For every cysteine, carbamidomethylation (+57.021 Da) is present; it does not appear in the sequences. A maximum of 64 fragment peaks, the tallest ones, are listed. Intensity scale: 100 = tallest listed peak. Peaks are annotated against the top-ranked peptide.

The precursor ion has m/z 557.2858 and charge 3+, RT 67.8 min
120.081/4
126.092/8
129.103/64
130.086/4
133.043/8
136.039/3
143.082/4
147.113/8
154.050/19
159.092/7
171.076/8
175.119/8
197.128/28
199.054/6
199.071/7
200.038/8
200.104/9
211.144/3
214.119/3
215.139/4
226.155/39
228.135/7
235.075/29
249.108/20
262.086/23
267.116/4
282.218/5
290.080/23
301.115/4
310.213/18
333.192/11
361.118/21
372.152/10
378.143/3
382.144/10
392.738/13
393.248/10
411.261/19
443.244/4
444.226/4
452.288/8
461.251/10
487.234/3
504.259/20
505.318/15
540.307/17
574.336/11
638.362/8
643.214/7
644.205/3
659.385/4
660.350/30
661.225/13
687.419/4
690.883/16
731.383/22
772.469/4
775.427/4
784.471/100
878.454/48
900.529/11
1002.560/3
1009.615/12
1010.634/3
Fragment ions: 784.471 is y6, 129.103 is y1-H2O, 262.086 is a2, 290.080 is b2, 361.118 is b3, 690.883 is y12^2, 505.318 is y8^2, 392.738 is y6^2, 661.225 is b6, 1009.615 is y8, 574.336 is y4, 333.192 is y2, 372.152 is internal AQGD, 461.251 is y3, 133.043 is a1, 147.113 is y1, 638.362 is internal PLIQW, 452.288 is internal PLIQ, 159.092 is W immonium, 643.214 is b6-H2O, 687.419 is y5, 301.115 is internal QGD, 444.226 is y3-NH3, 130.086 is y1-NH3, 644.205 is b6-NH3
Likeliest peptide: CEAQGDPKPLIQWK (0.99)
Modifications: only the fixed ones | Formula: C74H116N20O22S | Monoisotopic mass: 1668.8294 Da | Matched intensity: 47% | Bonds covered: 9 of 13 | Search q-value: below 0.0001 | Protein match: Inactive tyrosine-protein kinase 7 (Ptk7, Q8BKG3) | Location: 605-618 | Order taken from the database: C1-E2, Q4-D6, P7-K8
Probably co-isolated: SM[Oxidation]FAGVPTMR, charge 2, m/z 556.77; its peaks: 175.119 is y1, 235.075 is b2, 382.144 is b3, 504.259 is y4, 660.350 is y6, 731.383 is y7, 878.454 is y8

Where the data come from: Species: Mus musculus. The sample: strain: EMT6; tumor type: breast cancer; extract: membrane-enriched fraction. The proteins underwent trypsin digestion. Spectra were acquired by HCD fragmentation; the instrument was Q Exactive.